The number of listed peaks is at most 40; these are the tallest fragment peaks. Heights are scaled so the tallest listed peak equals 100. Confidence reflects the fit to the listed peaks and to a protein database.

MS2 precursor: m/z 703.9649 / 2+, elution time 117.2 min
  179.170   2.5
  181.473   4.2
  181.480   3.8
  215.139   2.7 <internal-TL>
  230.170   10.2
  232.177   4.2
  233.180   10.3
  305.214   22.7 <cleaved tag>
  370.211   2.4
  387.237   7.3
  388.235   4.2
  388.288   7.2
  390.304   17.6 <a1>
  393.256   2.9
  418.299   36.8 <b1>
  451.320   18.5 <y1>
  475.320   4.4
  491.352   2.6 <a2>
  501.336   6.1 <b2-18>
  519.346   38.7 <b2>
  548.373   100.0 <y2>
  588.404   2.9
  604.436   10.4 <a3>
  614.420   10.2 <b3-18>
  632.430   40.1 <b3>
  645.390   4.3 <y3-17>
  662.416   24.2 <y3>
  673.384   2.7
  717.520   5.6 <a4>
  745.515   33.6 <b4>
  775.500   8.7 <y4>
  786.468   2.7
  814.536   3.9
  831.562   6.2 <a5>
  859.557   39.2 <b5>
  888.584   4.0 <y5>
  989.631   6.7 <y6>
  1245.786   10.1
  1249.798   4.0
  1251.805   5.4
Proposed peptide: [+304.2071]-LTLLNPK[+304.2071]
Match confidence: 99%
Runners-up: -
Elemental formula: C53[13C]14H117N11[15N]4O16; Monoisotopic mass: 1405.9154 Da; Matched intensity: 82%; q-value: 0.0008; Order taken from the database: none

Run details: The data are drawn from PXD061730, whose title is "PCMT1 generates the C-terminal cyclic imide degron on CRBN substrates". The study covers Homo sapiens and Mus musculus. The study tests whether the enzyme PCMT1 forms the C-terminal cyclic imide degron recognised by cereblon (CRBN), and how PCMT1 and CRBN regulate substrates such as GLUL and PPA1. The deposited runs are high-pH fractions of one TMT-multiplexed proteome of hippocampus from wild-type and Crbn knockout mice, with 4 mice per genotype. The sample: run type: fraction series; material: hippocampus; tmt channels: wild type and Crbn knockout mice (4 each); fraction: 14. The protein sample was treated with trypsin for digestion. The mass spectrometer used was Orbitrap Eclipse, with HCD as the fragmentation method.